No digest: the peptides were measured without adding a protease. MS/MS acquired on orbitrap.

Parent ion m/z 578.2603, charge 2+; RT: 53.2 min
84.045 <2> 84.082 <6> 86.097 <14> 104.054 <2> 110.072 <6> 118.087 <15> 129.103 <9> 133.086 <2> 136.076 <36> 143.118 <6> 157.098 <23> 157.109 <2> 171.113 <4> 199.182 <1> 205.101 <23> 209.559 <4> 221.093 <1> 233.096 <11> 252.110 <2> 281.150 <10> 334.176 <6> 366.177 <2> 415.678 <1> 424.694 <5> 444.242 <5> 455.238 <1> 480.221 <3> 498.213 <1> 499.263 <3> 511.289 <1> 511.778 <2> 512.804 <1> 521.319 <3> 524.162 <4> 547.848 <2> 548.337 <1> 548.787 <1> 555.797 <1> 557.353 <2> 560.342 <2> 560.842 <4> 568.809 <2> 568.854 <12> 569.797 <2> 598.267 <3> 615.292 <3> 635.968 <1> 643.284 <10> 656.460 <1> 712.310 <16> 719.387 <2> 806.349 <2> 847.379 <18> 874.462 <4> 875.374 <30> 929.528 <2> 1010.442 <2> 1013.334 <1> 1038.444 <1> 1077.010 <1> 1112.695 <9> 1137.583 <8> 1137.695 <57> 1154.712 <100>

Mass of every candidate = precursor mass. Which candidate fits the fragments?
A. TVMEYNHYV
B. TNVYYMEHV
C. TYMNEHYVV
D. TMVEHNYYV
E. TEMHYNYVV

D
Matched b and y ions by option: 4 for A, 2 for B, 2 for C, 7 for D and 2 for E.

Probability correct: 0.99
Annotation:
y(1) 118.087
y(2) 281.150
b(2) 233.096
b(5) 598.267
b(6) 712.310
b(7) 875.374
b(8) 1038.444
y(6)-H2O 806.349
a(2) 205.101
a(7) 847.379
a(8) 1010.442
internal VEH 366.177
internal VEHN 480.221
E-H2O immonium 84.045
M immonium 104.054
H immonium 110.072
Y immonium 136.076